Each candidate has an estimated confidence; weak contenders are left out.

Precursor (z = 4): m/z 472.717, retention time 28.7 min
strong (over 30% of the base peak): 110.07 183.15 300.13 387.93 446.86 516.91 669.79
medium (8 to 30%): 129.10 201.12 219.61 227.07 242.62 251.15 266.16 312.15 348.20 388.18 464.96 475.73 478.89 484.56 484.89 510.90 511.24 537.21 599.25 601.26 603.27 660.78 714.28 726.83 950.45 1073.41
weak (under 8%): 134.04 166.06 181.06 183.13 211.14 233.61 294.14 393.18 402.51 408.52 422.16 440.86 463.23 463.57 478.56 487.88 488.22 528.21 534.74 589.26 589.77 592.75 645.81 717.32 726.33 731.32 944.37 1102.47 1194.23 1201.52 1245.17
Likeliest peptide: [Gln->pyro-Glu]-QDIPIHKETEDDRGHD, 99%
Modifications: cyclisation to pyroglutamate on the N-terminus | Molecular formula: C78H118N24O31 | Calculated monoisotopic mass: 1886.8395 Da | Matched intensity: 75% | From protein: N(4)-(beta-N-acetylglucosaminyl)-L-asparaginase (AGA, P20933) | Species: Homo sapiens | Observed mass: 1886.839 Da | Residues whose order the peaks leave open: Q1-D2, R13-H15
Fragment ions: 110.07 (immonium H); 134.04 (y1); 183.15 (IP-28 internal); 211.14 (IP internal); 227.07 (b2); 233.61 (y4-18^2); 242.62 (y4^2); 251.15 (IH internal); 266.16 (HK internal); 300.13 (y5^2); 312.15 (a3); 348.20 (PIH internal); 387.93 (y13^4); 388.18 (y13^4 13C); 422.16 (y7^2); 446.86 (y11^3); 484.56 (y12^3); 484.89 (y12^3 13C); 516.91 (y13^3); 528.21 (y9-18^2); 537.21 (y9^2); 599.25 (y5); 601.26 (y10^2); 660.78 (y11-18^2); 669.79 (y11^2); 714.28 (y6); 717.32 (y12-18^2); 726.33 (y12^2); 944.37 (y8); 1073.41 (y9); 1201.52 (y10)

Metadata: This sample is of Homo sapiens origin. Which fragmentation method? HCD.